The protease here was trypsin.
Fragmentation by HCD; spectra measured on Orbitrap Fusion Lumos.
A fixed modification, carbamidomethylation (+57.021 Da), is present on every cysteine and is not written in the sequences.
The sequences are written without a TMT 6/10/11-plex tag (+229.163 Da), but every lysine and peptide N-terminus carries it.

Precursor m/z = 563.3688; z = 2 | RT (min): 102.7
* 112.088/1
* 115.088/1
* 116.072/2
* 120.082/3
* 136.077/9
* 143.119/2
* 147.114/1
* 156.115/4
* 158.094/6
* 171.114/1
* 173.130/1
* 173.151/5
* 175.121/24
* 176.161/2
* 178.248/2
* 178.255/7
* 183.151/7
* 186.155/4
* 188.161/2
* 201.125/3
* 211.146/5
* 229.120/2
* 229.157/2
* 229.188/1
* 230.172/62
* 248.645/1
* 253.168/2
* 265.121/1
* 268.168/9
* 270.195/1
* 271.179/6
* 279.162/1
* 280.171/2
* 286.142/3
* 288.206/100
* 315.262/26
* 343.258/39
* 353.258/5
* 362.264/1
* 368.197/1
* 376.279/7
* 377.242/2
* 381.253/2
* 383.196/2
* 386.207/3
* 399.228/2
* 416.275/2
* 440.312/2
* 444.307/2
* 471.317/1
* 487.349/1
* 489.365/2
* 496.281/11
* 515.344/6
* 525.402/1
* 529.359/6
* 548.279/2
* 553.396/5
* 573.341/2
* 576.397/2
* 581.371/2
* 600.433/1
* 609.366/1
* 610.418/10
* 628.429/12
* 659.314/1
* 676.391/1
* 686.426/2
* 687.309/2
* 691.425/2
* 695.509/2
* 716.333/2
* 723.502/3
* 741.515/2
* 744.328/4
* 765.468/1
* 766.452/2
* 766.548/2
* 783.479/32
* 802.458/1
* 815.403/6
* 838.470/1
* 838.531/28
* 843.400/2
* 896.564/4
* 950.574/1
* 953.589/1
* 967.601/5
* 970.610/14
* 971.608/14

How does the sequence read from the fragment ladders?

The neutral mass calculated from the precursor m/z 563.3688 and charge 2+ is 1124.723 Da.

y ions, from the C-terminus, starting at water plus a proton (19.018):
y1 175.121: +156.103 = R
y2 288.206: +113.085 = L/I
y ion 573.341: +285.135 = a gap consistent with E + R, or V + W
y ion 686.426: +113.085 = L/I
y ion 783.479: +97.053 = P
What is left from the last y ion to MH+: 342.25 = L/I with the terminal +229.16

Start at 1.007 (a proton) and follow the b series from the N-terminus:
b1 343.258: +342.251 = L/I with the terminal +229.16
b2 440.312: +97.054 = P
b3 553.396: +113.084 = L/I
b4 610.418: +57.022 = G
b5 723.502: +113.084 = L/I
b6 838.531: +115.029 = D
Subtracting water and the last b ion from MH+: 269.19 = a gap consistent with L/I + R

The matched sequence, LPLGIDLR, has a theoretical mass of 1124.712 Da. The masses do not tell L from I, so that choice is not read from the ladders.

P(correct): 99%
Ions assigned: 175.121 [y1 +R], 288.206 [y2 +L], 573.341 [y5 +GID], 686.426 [y6 +L], 783.479 [y7 +P], 343.258 [b1 +L], 440.312 [b2 +P], 553.396 [b3 +L], 610.418 [b4 +G], 723.502 [b5 +I], 838.531 [b6 +D], 158.094 [y1-NH3], 270.195 [y2-H2O], 271.179 [y2-NH3], 386.207 [y3-NH3], 765.468 [y7-H2O], 766.452 [y7-NH3], 315.262 [a1], 525.402 [a3], 695.509 [a5], 143.119 [LG-CO internal], 171.114 [LG internal], 183.151 [PL-CO internal], 201.125 [ID-CO internal], 211.146 [PL internal], 229.120 [ID internal], 268.168 [PLG internal], 286.142 [GID internal], 381.253 [PLGI internal], 399.228 [LGID internal], 496.281 [PLGID internal], 609.366 [PLGIDL internal], 112.088 [R-NH3 immonium], 230.172 [tag ion]